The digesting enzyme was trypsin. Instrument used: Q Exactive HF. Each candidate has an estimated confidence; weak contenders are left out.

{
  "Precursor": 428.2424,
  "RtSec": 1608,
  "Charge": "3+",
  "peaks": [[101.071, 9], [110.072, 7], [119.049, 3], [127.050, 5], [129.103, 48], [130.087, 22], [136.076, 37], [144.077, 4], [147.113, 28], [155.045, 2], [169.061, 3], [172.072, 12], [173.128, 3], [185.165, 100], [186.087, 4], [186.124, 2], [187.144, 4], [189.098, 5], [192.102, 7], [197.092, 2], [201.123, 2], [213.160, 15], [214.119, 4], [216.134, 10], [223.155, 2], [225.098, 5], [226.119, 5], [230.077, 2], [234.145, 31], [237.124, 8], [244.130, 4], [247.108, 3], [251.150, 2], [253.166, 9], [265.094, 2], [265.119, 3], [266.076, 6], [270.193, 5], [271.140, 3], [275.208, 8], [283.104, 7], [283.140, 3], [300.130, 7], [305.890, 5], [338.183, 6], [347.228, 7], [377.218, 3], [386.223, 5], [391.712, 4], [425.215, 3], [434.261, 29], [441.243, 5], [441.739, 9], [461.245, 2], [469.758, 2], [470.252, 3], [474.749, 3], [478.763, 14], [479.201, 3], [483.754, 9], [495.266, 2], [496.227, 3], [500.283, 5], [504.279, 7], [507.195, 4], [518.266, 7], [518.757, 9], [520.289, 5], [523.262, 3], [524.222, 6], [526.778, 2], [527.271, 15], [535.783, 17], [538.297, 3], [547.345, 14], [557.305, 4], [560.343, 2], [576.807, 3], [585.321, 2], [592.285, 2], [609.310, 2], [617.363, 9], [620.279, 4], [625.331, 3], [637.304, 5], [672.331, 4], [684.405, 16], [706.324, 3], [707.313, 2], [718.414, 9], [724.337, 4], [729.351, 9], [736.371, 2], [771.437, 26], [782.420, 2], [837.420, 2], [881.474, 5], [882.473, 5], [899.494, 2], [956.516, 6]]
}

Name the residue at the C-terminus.
Lysine, i.e. K.

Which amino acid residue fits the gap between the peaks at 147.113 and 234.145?
The gap is 87.032, which matches serine (S), residue mass 87.032.

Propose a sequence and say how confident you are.
1) LVNGQSHISLSK, 0.99

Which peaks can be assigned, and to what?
{"a2": 185.165, "y1-H2O": 129.103, "y2": 234.145, "y4": 434.261, "y1": 147.113, "y7": 771.437, "y1-NH3": 130.087, "y10 2+": 535.783, "y6": 684.405, "b2": 213.160, "y10-NH3 2+": 527.271, "y5": 547.345, "y9 2+": 478.763, "int NG": 172.072, "y2-H2O": 216.134, "y8-NH3 2+": 441.739, "imm(Q)": 101.071, "imm(H)": 110.072, "y3": 347.228, "int NGQ": 300.130, "y9": 956.516, "int SHI": 338.183, "y7 2+": 386.223, "y8-H2O 2+": 441.243, "int SH": 225.098, "y8-NH3": 882.473, "int NG-CO": 144.077, "int GQ": 186.087, "int VN": 214.119, "y9-NH3 2+": 470.252, "y11-NH3 2+": 576.807, "int SHIS": 425.215, "int VNG": 271.140, "int IS-CO": 173.128, "y7-H2O 2+": 377.218, "y9-H2O 2+": 469.758, "y8": 899.494, "int IS": 201.123, "int HI-CO": 223.155, "int VN-CO": 186.124, "y10-H2O 2+": 526.778, "b7": 736.371, "y11 2+": 585.321, "int HI": 251.150}